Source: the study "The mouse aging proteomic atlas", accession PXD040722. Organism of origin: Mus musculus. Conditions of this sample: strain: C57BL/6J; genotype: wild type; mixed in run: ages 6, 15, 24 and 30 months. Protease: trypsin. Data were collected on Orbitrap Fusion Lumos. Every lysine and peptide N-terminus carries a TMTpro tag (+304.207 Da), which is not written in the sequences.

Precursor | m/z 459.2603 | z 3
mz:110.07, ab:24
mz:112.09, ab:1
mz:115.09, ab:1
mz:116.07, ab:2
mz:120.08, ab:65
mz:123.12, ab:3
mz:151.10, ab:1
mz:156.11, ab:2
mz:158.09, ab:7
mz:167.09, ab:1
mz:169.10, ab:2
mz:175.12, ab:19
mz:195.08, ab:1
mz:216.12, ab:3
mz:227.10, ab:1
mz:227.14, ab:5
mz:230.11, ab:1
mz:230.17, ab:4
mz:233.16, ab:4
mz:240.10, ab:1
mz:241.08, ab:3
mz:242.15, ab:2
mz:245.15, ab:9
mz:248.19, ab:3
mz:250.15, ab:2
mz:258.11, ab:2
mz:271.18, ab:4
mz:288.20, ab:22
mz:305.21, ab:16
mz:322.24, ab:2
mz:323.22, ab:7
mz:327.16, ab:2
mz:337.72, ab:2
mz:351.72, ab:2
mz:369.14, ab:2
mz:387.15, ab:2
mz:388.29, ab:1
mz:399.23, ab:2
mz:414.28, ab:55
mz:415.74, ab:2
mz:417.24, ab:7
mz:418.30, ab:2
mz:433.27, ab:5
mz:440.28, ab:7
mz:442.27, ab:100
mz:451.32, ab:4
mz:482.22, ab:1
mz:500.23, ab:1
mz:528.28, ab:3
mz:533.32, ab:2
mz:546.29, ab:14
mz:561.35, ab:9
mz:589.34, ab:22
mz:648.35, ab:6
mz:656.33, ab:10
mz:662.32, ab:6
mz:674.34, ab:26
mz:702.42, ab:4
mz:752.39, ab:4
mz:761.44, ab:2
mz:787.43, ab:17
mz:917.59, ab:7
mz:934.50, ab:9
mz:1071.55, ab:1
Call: HFLQEELR
Match confidence: secure
Mods: only the fixed ones
Precursor error: +0.7 ppm
Bonds covered: 7 of 7
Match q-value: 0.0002
From protein: GRAM domain-containing protein 4 (Gramd4, Q8CB44)
Protein positions: 143-150
Taxon: Mus musculus
Measured neutral mass: 1374.759 Da
Interpreted peaks: 175.12 [y1] | 288.20 [y2] | 417.24 [y3] | 546.29 [y4] | 674.34 [y5] | 787.43 [y6] | 934.50 [y7] | 442.27 [b1] | 589.34 [b2] | 702.42 [b3] | 351.72 [b3++] | 415.74 [b4++] | 158.09 [y1-NH3] | 271.18 [y2-NH3] | 399.23 [y3-H2O] | 528.28 [y4-H2O] | 656.33 [y5-H2O] | 1071.55 [b6-NH3] | 414.28 [a1] | 561.35 [a2] | 230.11 [int QE-CO] | 240.10 [int QE-H2O] | 242.15 [int LQ] | 258.11 [int QE] | 369.14 [int QEE-H2O] | 387.15 [int QEE] | 500.23 [int LQEE] | 110.07 [imm. H] | 112.09 [imm. R-NH3] | 120.08 [imm. F] | 305.21 [whole tag]